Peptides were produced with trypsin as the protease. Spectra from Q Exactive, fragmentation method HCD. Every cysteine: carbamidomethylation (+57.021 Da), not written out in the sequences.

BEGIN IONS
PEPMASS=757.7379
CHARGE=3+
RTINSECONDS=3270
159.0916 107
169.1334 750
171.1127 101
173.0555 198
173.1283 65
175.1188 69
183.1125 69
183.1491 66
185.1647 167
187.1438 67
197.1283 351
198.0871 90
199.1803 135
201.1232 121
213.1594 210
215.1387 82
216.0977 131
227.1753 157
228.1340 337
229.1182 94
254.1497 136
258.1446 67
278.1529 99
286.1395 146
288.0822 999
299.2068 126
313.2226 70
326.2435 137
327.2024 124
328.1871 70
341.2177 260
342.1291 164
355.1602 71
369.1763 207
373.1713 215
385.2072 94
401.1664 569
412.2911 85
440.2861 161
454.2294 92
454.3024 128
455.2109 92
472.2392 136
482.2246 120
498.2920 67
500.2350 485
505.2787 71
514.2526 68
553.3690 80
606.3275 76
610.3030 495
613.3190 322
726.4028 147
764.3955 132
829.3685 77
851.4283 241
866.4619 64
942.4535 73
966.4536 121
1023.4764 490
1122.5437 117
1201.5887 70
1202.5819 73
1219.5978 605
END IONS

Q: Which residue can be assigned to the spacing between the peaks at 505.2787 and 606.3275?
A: The match is threonine (T): gap 101.0488, residue mass 101.0477.

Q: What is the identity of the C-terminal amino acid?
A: K = lysine.

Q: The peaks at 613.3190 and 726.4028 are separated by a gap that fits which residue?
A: With a residue mass of 113.0841, leucine or isoleucine (L/I) matches the gap of 113.0838.

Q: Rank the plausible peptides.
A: DGDLVIIVAGVPVGDSGTTNLMK (secure, 99%)

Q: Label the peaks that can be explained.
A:
| m/z | ion |
|---|---|
| 278.1529 | y2+ |
| 505.2787 | y4+ |
| 606.3275 | y5+ |
| 764.3955 | y7+ |
| 851.4283 | y8+ |
| 966.4536 | y9+ |
| 1023.4764 | y10+ |
| 1122.5437 | y11+ |
| 1219.5978 | y12+ |
| 610.3030 | y12++ |
| 173.0555 | b2+ |
| 288.0822 | b3+ |
| 401.1664 | b4+ |
| 500.2350 | b5+ |
| 613.3190 | b6+ |
| 726.4028 | b7+ |
| 1201.5887 | y12-H2O+ |
| 1202.5819 | y12-NH3+ |
| 482.2246 | b5-H2O+ |
| 373.1713 | a4+ |
| 472.2392 | a5+ |
| 169.1334 | VP-CO internal |
| 171.1127 | VA internal |
| 185.1647 | LV-CO internal |
| 197.1283 | VP internal |
| 198.0871 | TN-H2O internal |
| 199.1803 | II-CO internal |
| 201.1232 | DL-CO internal |
| 213.1594 | LV internal |
| 216.0977 | TN internal |
| 227.1753 | II internal |
| 228.1340 | NL internal |
| 229.1182 | DL internal |
| 254.1497 | GVP internal |
| 286.1395 | GDL internal |
| 326.2435 | LVI internal |
| 327.2024 | VAGV internal |
| 328.1871 | DLV internal |
| 341.2177 | IVAG internal |
| 369.1763 | PVGD internal |
| 385.2072 | GDLV internal |